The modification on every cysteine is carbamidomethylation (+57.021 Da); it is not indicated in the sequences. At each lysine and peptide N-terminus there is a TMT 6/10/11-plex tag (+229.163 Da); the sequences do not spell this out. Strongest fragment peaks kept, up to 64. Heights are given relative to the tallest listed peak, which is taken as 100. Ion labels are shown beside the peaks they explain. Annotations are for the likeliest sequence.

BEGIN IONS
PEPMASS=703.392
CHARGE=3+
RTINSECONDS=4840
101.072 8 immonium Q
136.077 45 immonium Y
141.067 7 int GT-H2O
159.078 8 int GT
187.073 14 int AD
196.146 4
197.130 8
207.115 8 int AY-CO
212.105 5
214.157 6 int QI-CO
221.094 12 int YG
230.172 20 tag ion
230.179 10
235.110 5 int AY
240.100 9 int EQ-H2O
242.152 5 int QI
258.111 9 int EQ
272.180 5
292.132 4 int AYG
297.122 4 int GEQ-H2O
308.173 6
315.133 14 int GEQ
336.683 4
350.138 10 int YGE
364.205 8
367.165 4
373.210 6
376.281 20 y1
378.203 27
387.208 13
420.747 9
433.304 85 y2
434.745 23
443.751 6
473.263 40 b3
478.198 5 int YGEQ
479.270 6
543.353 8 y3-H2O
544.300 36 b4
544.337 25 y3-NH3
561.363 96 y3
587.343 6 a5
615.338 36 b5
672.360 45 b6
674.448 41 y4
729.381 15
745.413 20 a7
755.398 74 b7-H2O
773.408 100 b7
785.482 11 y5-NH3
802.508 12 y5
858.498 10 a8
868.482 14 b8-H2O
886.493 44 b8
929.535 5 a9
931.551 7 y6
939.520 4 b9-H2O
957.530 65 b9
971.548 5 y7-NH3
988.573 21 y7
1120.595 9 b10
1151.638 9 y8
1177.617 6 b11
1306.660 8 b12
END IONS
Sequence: GADAAGTLAYGEQIQGK
Posterior probability: 99%
PTMs: only the fixed ones | Share of listed intensity explained: 87% | Cleavages seen: 14 of 16 | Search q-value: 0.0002 | Protein match: Bifunctional purine biosynthesis protein PurH (purH, B8FP05) | Location: 234-250 | Precursor neutral mass: 2107.154 Da | Residues whose order the peaks leave open: G1-D3

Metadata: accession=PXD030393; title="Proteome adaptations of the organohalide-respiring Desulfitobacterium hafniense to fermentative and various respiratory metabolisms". Sample organism: Desulfitobacterium hafniense DCB-2. Conditions of this sample: strain: DCB-2; material: cells; extract: OFF-Gel peptide fraction; fraction: 01. Proteins were proteolysed with trypsin. Setup: Orbitrap Fusion Lumos, HCD.